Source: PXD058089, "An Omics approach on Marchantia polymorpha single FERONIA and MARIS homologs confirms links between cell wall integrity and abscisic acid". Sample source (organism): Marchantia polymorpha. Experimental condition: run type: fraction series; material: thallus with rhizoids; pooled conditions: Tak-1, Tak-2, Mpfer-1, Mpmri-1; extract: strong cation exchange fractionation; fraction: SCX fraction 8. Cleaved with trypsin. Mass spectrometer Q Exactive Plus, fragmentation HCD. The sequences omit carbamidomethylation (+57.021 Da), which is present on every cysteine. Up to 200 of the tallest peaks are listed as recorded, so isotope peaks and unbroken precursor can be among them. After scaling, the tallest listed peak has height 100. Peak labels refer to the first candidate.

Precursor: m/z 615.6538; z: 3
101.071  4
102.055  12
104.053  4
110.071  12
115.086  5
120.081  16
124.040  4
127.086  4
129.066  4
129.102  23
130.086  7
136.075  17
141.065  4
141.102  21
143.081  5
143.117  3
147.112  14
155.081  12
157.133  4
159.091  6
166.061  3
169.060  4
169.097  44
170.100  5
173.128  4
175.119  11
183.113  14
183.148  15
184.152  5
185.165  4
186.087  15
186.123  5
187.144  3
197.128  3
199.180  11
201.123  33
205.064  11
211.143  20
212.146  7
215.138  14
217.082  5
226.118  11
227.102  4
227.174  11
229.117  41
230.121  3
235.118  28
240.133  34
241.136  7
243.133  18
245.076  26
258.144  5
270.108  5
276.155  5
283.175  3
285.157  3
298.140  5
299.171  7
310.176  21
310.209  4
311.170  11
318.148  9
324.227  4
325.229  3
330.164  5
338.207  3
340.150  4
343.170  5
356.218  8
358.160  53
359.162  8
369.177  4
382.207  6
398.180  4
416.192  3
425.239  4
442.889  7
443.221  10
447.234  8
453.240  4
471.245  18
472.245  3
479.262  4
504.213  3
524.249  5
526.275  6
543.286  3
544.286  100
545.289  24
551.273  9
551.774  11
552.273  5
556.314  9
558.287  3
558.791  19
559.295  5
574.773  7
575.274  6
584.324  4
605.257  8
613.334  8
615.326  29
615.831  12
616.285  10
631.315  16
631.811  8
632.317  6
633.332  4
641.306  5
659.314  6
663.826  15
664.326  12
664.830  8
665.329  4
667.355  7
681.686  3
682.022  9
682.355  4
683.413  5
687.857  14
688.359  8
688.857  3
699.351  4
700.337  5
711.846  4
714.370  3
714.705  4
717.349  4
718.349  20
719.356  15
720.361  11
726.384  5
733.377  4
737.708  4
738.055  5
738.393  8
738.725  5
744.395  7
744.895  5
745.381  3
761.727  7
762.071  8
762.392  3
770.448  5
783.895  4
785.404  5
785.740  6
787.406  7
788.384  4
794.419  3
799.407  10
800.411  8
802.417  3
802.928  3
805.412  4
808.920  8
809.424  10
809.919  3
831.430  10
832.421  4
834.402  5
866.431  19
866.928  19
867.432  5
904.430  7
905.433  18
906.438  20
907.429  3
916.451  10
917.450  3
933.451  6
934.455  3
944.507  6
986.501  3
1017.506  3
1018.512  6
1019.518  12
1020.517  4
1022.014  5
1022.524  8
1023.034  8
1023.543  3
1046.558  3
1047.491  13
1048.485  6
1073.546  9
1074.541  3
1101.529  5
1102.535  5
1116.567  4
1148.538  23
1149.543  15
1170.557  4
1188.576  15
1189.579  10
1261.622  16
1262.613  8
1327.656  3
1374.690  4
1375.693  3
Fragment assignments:
147.11	y1 +K
310.18	y2 +Y
447.23	y3 +H
544.29	y4 +P
659.31	y5 +D
330.16	y5²⁺
787.41	y6 +K
916.45	y7 +E
1047.49	y8 +M
524.25	y8²⁺
1148.54	y9 +T
574.77	y9²⁺
1261.62	y10 +L
631.32	y10²⁺
687.86	y11²⁺ +I
744.40	y12²⁺ +L
808.92	y13²⁺ +E
866.43	y14²⁺ +D
229.12	b2 +ID
358.16	b3 +E
471.25	b4 +L
584.32	b5 +I
129.10	y1-H2O
130.09	y1-NH3
526.28	y4-H2O
641.31	y5-H2O
340.15	b3-H2O
201.12	a2
338.21	int. ELI-H2O
356.22	int. ELI
398.18	int. PHY
504.21	int. MEKD
102.06	imm. E
104.05	imm. M
110.07	imm. H
136.08	imm. Y
230.12	b2 13C
359.16	b3 13C
472.25	b4 13C
545.29	y4 13C
575.27	y9²⁺ 13C
631.81	y10²⁺ 13C
632.32	y10²⁺ 13C2
688.36	y11²⁺ 13C
688.86	y11²⁺ 13C2
744.90	y12²⁺ 13C
809.42	y13²⁺ 13C
809.92	y13²⁺ 13C2
866.93	y14²⁺ 13C
867.43	y14²⁺ 13C2
917.45	y7 13C
1149.54	y9 13C
Best candidate: IDELILTMEKDPHYK
P(correct): 99%
Formula: C83H133N19O26S; Calculated monoisotopic mass: 1843.9390 Da; Intensity explained: 37%; Bonds covered: 14 of 14; Measured neutral mass: 1843.940 Da; Stretches of unproven order: none